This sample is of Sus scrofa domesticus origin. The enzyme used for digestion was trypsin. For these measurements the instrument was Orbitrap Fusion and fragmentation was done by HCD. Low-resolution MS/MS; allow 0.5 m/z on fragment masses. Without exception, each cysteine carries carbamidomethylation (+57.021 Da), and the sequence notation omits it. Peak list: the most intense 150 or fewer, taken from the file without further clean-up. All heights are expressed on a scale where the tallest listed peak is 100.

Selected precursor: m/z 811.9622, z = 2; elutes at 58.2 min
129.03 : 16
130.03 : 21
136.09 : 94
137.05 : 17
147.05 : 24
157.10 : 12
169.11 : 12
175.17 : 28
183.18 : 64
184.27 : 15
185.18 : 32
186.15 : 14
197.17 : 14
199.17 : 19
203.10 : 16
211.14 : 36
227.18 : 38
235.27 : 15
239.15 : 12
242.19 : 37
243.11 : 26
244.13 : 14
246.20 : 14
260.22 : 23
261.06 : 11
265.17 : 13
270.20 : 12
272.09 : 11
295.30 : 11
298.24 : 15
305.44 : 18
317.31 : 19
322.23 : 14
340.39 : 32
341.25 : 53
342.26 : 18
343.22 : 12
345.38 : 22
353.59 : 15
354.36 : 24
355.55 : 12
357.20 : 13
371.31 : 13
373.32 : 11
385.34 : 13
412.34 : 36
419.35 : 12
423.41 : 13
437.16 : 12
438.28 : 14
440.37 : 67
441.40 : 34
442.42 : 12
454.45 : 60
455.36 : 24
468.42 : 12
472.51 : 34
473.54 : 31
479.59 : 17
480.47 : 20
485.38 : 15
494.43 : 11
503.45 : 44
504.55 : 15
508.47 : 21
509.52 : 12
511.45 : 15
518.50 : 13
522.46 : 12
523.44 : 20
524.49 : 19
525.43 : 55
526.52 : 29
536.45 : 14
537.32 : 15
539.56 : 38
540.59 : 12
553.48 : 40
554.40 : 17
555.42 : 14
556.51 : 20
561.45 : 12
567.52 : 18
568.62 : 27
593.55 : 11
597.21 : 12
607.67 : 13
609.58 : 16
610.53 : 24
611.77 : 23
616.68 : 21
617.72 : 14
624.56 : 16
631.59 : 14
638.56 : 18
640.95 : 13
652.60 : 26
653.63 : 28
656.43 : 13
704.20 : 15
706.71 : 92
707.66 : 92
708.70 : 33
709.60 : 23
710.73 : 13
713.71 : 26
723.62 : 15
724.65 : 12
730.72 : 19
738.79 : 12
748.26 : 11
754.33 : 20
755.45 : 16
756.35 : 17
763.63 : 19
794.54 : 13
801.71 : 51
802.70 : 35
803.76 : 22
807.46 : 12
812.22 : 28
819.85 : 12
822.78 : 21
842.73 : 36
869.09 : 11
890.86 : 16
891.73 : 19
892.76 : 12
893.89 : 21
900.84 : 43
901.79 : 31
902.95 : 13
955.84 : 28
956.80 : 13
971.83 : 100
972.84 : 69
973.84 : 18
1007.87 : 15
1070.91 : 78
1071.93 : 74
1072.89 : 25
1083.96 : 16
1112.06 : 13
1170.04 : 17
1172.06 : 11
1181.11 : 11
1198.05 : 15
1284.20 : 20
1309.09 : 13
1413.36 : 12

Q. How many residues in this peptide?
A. Residue count: 16.

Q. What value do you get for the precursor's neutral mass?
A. The value is 1621.910 Da, the product of (m/z − 1.00728) and 2.

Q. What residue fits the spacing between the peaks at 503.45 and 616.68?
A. The observed gap, 113.23, agrees with the residue mass of leucine or isoleucine (L/I), 113.08.

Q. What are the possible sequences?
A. LPENVVAVANLGEAVK, probability 0.99

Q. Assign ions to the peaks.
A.
- y10, 971.83
- y11, 1070.91
- y10 13C, 972.84
- a2, 183.18
- b4, 454.45
- y8, 801.71
- y5, 503.45
- y9, 900.84
- b5, 553.48
- b2, 211.14
- b3, 340.39
- y9 13C, 901.79
- b6, 652.60
- b4 13C, 455.36
- y6, 616.68
- b8, 822.78
- y3, 317.31
- y7, 730.72
- b5 13C, 554.40
- y12, 1170.04
- a6, 624.56
- y5 13C, 504.55
- b7, 723.62
- b10, 1007.87
- b5-NH3, 536.45